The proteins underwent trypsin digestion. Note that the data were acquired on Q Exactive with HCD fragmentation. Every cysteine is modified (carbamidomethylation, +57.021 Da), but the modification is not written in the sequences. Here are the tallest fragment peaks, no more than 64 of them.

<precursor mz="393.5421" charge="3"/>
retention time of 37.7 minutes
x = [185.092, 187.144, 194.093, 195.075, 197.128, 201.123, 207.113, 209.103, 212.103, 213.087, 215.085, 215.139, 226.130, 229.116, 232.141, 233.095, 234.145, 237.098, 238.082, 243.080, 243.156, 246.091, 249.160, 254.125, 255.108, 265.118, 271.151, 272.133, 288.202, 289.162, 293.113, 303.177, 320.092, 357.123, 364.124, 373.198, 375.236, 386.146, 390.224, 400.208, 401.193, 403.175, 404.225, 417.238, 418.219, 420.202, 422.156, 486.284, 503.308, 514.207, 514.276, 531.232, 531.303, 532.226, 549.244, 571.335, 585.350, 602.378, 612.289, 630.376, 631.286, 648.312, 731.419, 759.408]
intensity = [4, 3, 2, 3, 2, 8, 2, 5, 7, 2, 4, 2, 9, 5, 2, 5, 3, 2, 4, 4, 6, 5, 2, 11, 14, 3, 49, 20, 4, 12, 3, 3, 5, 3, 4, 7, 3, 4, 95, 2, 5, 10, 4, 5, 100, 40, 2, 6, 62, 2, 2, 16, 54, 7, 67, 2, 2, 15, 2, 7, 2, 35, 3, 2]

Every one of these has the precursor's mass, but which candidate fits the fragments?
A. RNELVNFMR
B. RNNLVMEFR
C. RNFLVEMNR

Which one? C, RNFLVEMNR.

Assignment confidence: 0.99
Identified fragments: 289.162 = y2, 420.202 = y3, 549.244 = y4, 648.312 = y5, 271.151 = b2, 418.219 = b3, 531.303 = b4, 630.376 = b5, 759.408 = b6, 272.133 = y2-NH3, 403.175 = y3-NH3, 531.232 = y4-H2O, 631.286 = y5-NH3, 254.125 = b2-NH3, 400.208 = b3-H2O, 401.193 = b3-NH3, 514.276 = b4-NH3, 243.156 = a2, 390.224 = a3, 503.308 = a4, 602.378 = a5, 731.419 = a6, 201.123 = VE-CO internal, 229.116 = VE internal, 246.091 = MN internal